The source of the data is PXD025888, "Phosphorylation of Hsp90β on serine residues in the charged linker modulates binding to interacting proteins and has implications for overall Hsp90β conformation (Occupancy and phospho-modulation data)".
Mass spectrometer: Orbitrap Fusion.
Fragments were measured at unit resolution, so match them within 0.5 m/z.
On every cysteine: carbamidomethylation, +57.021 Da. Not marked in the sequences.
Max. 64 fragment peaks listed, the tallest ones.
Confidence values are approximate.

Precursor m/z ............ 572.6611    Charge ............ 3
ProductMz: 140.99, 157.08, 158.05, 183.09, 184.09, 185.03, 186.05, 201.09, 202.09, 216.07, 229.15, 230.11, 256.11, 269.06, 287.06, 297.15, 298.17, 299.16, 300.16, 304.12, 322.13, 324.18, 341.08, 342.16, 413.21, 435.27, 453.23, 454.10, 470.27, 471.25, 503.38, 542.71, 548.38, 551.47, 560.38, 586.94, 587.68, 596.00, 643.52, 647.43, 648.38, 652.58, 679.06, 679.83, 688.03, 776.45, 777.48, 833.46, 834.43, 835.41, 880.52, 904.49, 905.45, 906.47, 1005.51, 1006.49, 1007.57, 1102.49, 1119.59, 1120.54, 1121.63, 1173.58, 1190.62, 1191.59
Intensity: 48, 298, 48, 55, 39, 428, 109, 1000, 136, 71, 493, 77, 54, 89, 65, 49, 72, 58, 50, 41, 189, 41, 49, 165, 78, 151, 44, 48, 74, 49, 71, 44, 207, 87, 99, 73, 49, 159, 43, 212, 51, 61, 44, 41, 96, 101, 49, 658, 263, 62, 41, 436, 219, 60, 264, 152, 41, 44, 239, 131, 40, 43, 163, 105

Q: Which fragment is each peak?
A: 185.03 is y1, 201.09 is a2, 229.15 is b2, 304.12 is y2-18, 322.13 is y2, 342.16 is b3, 413.21 is b4, 435.27 is y3, 503.38 is y9^2, 548.38 is y4, 551.47 is y10-18^2, 560.38 is y10^2, 596.00 is y11^2, 647.43 is y5, 648.38 is y5 isotope, 652.58 is y12^2, 688.03 is y13^2, 776.45 is y6, 777.48 is y6 isotope, 833.46 is y7, 834.43 is y7 isotope, 904.49 is y8, 905.45 is y8 isotope, 1005.51 is y9, 1006.49 is y9 isotope, 1119.59 is y10, 1120.54 is y10 isotope, 1173.58 is y11-17, 1190.62 is y11, 1191.59 is y11 isotope

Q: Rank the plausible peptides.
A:
  DLIALANTAGEVLLHR[+10.0083] (almost certain, 99%)

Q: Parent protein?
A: Anaphase-promoting complex subunit 4 (ANAPC4, Q9UJX5), residues 33 to 48.

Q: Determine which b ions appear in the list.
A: b2, b3 and b4.

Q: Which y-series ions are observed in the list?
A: y1, y2, y3, y4, y5, y6, y7, y8, y9, y10, y11, y12 and y13.